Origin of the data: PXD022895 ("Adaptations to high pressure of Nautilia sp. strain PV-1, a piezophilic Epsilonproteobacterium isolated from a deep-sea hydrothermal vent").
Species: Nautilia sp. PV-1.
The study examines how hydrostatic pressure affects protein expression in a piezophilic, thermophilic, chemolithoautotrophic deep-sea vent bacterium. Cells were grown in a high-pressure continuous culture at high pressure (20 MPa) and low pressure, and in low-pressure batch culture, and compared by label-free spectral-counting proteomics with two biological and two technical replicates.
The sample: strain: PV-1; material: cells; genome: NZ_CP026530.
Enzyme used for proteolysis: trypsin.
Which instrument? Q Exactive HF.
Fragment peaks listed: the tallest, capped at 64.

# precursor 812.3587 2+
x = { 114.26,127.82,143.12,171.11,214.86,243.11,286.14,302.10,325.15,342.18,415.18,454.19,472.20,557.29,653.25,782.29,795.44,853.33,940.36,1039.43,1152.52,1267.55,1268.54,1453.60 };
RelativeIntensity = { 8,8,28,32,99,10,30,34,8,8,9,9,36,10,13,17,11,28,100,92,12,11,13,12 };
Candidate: AVDADIVSAEC[Carbamidomethyl]SAC[Carbamidomethyl]R
Confidence: 0.99
Next best: none
Mods: carbamidomethylation on C11 and carbamidomethylation on C14 | Chemical formula: C63H106N20O26S2 | Calculated mass: 1622.7029 Da | Mass error: -0.0 ppm | Bonds covered: 9 of 14 | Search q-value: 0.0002 | Protein: Glycolate oxidase iron-sulfur subunit (NAMH_1286, B9L5P1) | Location: 380-394 | Observed mass: 1622.703 Da
Assignments:
- 653.25: y5
- 782.29: y6
- 853.33: y7
- 940.36: y8
- 1039.43: y9
- 1152.52: y10
- 1267.55: y11
- 1453.60: y13
- 171.11: b2
- 286.14: b3
- 472.20: b5
- 454.19: b5-H2O
- 143.12: a2
- 302.10: int DAD
- 415.18: int DADI